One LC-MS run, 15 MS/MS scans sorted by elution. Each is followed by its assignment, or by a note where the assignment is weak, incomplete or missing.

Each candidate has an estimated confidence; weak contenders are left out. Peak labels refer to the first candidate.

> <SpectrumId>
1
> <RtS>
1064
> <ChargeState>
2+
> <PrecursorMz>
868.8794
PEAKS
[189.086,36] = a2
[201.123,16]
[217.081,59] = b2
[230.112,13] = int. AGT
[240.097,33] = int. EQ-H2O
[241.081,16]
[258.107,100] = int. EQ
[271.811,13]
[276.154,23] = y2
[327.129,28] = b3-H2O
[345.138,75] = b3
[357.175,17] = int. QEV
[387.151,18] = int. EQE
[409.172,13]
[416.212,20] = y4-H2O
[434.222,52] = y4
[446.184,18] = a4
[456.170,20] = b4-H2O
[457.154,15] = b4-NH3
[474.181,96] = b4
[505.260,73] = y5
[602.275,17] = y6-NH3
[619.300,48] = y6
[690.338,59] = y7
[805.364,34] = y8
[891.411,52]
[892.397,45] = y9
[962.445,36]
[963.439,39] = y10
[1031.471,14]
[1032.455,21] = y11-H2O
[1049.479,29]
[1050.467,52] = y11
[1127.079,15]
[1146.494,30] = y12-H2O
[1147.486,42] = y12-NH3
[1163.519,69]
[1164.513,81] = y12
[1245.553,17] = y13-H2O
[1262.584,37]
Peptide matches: {"SEQEVNSASN[Deamidated]ANAGTEK": "90%", "SEQEVNSASNANAGTEK via the M+1 peak": "5%"}
Intensity explained: 79%; Backbone bonds with an ion: 13 of 16

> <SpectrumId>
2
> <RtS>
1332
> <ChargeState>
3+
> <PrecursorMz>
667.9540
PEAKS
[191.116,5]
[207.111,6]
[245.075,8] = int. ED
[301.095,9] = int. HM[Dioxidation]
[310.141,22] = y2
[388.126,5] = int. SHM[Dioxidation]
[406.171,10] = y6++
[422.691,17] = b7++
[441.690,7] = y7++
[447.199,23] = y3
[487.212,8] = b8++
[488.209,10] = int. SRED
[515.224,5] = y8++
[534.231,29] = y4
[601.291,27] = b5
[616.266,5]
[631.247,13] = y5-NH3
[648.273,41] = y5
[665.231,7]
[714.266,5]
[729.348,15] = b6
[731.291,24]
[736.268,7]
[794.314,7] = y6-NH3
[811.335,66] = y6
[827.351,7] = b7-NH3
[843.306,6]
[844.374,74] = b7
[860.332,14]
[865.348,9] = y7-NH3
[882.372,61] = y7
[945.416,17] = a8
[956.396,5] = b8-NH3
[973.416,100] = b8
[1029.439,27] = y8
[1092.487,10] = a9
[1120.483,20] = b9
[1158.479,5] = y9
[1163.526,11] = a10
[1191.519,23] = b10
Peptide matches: {"ISREDQDEFAYNSHM[Dioxidation]K": "90%"}
Intensity explained: 90%; Backbone bonds with an ion: 10 of 15

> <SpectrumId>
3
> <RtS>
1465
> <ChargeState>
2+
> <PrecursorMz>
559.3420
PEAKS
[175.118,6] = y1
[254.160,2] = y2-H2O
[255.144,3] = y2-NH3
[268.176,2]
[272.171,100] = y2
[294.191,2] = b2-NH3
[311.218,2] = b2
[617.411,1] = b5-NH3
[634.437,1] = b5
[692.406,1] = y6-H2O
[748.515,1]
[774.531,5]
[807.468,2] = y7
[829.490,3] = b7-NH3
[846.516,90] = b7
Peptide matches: {"[Delta:H(2)C(2)]-KRPLLPDPR": "80%"}

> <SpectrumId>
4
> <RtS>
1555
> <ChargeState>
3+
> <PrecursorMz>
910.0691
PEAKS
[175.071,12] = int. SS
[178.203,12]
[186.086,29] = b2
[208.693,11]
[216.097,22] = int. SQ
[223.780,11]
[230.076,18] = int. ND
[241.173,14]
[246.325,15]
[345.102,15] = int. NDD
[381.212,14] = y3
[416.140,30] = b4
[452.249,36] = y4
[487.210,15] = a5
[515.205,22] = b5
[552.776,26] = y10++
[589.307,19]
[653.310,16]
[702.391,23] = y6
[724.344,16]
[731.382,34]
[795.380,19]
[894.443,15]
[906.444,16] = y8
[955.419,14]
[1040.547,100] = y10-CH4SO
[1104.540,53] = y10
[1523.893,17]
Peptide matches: {"ANDDVNKSQSSN[Deamidated]DTFPTGM[Oxidation]HIAAYK": "40%", "ANDDVN[Deamidated]KSQSSNDTFPTGM[Oxidation]HIAAYK": "35%", "ANDDVNKSQ[Deamidated]SSNDTFPTGM[Oxidation]HIAAYK": "15%"}

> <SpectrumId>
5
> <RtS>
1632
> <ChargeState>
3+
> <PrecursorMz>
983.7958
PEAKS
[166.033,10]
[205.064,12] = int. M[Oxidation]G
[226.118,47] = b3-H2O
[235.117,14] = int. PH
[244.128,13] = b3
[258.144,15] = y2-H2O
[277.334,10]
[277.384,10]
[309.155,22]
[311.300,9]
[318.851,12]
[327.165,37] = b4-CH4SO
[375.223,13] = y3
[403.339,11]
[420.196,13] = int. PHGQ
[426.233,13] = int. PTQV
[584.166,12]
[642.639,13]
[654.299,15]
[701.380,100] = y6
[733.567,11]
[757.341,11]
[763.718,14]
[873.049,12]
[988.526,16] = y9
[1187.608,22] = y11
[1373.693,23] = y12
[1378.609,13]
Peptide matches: {"GSVM[Oxidation]GC[Carbamidomethyl]SNPHPHGQIWAQSSLPTQVEK via the M+1 peak": "35%", "GSVMGC[Carbamidomethyl]SNPHPH[Oxidation]GQIWAQSSLPTQVEK via the M+1 peak": "5%", "GSVMGC[Carbamidomethyl]SNPH[Oxidation]PHGQIWAQSSLPTQVEK via the M+1 peak": "5%"}

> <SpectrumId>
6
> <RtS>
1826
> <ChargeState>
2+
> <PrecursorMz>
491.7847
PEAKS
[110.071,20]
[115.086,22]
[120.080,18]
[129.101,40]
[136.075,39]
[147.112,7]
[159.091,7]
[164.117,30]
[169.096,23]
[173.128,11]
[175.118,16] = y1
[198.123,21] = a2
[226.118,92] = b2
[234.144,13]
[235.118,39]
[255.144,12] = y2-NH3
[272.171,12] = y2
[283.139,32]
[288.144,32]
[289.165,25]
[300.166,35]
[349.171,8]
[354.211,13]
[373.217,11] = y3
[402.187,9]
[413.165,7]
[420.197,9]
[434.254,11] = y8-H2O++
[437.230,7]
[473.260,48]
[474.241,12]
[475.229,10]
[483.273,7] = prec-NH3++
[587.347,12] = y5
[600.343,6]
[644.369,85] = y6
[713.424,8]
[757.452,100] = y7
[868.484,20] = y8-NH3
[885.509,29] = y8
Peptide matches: {"PQIGTITPR": "99%"}
Intensity explained: 45%; Backbone bonds with an ion: 7 of 8

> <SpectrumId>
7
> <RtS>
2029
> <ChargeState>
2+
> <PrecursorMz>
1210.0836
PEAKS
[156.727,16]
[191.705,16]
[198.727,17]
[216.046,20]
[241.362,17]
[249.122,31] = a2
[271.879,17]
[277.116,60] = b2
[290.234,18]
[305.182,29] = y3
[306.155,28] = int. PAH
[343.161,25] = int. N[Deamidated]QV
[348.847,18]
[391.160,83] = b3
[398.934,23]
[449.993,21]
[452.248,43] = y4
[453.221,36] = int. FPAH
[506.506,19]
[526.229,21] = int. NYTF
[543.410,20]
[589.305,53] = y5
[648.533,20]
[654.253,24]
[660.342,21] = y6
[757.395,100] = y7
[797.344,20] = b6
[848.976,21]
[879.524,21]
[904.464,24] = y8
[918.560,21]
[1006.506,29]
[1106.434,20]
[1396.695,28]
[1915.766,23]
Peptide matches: {"FENYKN[Deamidated]QVLNYTFPAHFTGK": "70%", "FENYKNQVLN[Deamidated]YTFPAHFTGK": "15%"}

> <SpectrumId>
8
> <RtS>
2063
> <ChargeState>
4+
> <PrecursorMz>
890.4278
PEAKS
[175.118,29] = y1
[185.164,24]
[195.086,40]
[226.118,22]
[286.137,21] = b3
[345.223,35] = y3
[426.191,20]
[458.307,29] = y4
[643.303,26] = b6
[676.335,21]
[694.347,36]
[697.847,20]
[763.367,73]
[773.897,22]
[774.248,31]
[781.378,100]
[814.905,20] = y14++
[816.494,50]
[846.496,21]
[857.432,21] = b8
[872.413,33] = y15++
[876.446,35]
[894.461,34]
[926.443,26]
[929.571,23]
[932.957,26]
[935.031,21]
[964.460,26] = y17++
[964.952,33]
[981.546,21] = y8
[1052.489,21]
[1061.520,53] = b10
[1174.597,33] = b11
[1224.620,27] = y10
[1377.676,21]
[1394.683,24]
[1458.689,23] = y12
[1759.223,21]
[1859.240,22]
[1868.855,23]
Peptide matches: {"IGDDKNITGFIVENDPSN[Deamidated]GISM[Oxidation]NEEEHKLGIR": "90%"}
Intensity explained: 33%; Backbone bonds with an ion: 14 of 31

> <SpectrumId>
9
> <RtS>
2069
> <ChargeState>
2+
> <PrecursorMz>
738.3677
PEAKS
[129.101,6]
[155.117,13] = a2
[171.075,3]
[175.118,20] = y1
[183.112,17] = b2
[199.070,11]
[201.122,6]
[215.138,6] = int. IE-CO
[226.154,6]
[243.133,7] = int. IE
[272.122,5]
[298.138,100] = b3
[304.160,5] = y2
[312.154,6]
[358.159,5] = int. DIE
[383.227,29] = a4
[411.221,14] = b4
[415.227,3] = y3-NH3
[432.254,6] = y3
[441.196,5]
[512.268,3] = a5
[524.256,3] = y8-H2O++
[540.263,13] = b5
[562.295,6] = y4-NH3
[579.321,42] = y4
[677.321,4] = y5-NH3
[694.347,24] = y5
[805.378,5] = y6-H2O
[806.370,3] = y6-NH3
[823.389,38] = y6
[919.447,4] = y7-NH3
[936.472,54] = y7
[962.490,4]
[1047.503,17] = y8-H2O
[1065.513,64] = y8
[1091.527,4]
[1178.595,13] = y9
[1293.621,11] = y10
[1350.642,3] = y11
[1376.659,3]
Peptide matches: {"[Delta:H(2)C(2)]-VGDIELEDFKER": "90%"}
Intensity explained: 90%; Backbone bonds with an ion: 11 of 11

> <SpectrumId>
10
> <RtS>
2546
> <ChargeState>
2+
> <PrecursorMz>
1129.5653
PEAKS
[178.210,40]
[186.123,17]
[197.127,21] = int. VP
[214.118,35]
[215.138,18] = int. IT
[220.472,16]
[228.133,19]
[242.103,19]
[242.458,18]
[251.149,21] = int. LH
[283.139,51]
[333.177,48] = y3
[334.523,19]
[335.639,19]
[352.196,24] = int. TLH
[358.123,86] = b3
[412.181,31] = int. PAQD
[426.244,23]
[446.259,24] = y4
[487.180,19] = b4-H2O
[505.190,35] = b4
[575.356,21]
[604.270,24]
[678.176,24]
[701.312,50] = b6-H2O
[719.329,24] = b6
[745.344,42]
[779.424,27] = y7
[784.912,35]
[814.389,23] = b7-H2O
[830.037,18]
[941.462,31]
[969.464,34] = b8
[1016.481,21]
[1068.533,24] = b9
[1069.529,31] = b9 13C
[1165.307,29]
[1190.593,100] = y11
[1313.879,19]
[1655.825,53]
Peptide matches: {"[Acetyl]-EADFITLHVPAQDGYIIGEK": "40%"}

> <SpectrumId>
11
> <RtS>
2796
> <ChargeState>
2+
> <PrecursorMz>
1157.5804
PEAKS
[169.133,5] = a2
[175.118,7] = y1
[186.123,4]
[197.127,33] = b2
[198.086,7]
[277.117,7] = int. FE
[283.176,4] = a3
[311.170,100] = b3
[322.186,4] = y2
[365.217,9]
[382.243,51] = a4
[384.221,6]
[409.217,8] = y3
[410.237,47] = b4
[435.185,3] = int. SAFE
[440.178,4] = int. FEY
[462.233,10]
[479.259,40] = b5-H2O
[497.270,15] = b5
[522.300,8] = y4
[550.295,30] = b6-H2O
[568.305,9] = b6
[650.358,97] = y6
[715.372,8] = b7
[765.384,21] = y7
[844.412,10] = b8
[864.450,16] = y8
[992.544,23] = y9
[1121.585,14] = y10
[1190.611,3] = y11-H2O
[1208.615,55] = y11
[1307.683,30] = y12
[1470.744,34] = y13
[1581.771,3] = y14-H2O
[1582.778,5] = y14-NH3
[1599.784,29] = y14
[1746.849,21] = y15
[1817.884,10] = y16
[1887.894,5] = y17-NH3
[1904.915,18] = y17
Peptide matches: {"[Delta:H(2)C(2)]-LGNVSAFEYVSEKVDGALSFR": "90%"}
Intensity explained: 95%; Backbone bonds with an ion: 18 of 20

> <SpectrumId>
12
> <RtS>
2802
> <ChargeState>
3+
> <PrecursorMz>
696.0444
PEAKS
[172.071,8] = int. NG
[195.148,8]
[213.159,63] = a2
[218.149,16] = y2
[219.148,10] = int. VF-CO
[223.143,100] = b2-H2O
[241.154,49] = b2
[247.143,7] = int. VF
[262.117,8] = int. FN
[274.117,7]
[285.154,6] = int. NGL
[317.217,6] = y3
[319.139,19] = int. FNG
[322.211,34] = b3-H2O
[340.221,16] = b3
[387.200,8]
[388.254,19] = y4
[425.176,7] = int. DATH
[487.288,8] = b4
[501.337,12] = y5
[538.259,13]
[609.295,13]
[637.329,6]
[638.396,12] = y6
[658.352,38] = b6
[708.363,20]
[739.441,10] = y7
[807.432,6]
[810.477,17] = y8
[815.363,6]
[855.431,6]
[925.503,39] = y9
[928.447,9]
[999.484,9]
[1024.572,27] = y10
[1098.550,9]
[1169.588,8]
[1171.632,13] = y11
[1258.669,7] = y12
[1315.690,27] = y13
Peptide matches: {"[Delta:H(2)C(2)]-ITVFNGLGSFVDATHIAVAK": "90%"}
Intensity explained: 82%; Backbone bonds with an ion: 16 of 19

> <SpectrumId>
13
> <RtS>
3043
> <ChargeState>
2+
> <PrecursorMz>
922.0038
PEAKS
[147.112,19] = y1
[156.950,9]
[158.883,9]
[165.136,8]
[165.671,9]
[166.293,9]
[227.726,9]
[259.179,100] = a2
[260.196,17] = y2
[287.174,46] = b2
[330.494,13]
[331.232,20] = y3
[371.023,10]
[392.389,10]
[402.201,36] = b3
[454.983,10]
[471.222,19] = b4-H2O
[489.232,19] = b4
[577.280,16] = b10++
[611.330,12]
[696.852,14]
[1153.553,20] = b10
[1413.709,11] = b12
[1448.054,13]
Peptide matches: {"[Delta:H(2)C(2)]-FLDSVNSLHNIFVAIK": "85%"}
Intensity explained: 71%; Backbone bonds with an ion: 8 of 15

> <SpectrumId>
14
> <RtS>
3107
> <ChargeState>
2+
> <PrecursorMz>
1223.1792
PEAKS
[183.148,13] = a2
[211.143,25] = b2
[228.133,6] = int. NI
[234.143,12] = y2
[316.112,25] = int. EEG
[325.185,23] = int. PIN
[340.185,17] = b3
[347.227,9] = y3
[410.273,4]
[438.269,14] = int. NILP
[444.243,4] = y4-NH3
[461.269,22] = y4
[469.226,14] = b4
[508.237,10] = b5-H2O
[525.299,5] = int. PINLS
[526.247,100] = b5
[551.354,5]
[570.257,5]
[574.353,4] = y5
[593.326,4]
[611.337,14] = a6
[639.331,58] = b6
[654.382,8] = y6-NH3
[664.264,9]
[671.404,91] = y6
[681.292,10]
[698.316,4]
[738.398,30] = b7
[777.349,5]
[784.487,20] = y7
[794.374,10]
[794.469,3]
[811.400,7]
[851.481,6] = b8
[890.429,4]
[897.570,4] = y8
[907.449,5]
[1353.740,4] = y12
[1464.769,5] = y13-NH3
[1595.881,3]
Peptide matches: {"[Delta:H(2)C(2)]-IAEEGIVLLQNNNNILPINLSK": "90%"}
Intensity explained: 87%; Backbone bonds with an ion: 15 of 21

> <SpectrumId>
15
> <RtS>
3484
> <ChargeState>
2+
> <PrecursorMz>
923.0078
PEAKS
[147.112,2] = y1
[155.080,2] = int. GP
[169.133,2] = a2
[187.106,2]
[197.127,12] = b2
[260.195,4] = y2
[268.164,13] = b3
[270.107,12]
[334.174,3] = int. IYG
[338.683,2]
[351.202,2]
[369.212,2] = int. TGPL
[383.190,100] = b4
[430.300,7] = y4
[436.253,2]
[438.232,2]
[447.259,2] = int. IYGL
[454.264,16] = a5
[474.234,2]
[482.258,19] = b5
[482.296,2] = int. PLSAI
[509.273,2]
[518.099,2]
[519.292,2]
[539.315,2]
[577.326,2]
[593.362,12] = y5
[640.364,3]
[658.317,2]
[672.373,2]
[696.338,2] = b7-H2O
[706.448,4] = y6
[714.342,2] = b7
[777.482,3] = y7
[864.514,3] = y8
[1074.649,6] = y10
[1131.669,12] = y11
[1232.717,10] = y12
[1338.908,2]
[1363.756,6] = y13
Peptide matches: {"[Delta:H(2)C(2)]-IGADVMTGPLSAIYGLLK": "90%"}
Intensity explained: 86%; Backbone bonds with an ion: 14 of 17

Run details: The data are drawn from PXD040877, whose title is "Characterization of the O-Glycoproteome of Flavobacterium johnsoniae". Species of origin: Flavobacterium johnsoniae UW101. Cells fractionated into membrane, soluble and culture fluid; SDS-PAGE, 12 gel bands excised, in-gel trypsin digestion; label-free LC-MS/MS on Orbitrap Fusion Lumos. Recorded for this sample: strain: UW101; material: soluble fraction; extract: SDS-PAGE gel bands, trypsin digest. Digest: trypsin. Data acquired on Orbitrap Fusion Lumos.